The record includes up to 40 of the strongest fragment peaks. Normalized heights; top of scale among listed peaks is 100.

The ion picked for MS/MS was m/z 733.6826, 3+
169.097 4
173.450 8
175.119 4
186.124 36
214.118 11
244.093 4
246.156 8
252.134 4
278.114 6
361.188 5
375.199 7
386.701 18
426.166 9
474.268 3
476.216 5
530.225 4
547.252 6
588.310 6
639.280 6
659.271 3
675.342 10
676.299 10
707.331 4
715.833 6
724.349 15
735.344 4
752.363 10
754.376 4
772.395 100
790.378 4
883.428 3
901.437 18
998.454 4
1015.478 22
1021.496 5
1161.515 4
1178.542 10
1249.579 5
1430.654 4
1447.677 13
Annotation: 772.395 is y7, 186.124 is a2, 1015.478 is y9, 901.437 is y8, 386.701 is y7²⁺, 724.349 is y13²⁺, 1447.677 is y13, 214.118 is b2, 1178.542 is y10, 752.363 is b6, 675.342 is y6, 426.166 is FDY internal, 246.156 is y2, 375.199 is y3, 278.114 is YN internal, 639.280 is b5, 715.833 is y13-NH3²⁺, 588.310 is y5, 547.252 is PTAYN internal, 476.216 is b4, 1021.496 is b9, 1249.579 is y11, 361.188 is b3, 1161.515 is y10-NH3, 998.454 is y9-NH3, 175.119 is y1, 244.093 is NE internal, 1430.654 is y13-NH3, 474.268 is y4, 883.428 is y8-H2O
Peptide: NVFDYLPTAYNEPSNVEAR
Confidence: 99%
Chemical formula: C98H143N25O33
Matched intensity: 88%
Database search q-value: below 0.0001
Source protein: Aldehyde-alcohol dehydrogenase (CLOSTASPAR_00305, C0CTK7)
Location: 694-712
Measured neutral mass: 2198.026 Da
Residues whose order the peaks leave open: N1-V2, P7-T8

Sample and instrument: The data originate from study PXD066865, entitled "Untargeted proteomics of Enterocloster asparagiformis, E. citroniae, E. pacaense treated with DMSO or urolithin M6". Sample conditions: material: cell lysate; treatment: vehicle (DMSO); time: 4 h. The protease here was trypsin. Spectra were acquired on Orbitrap Fusion.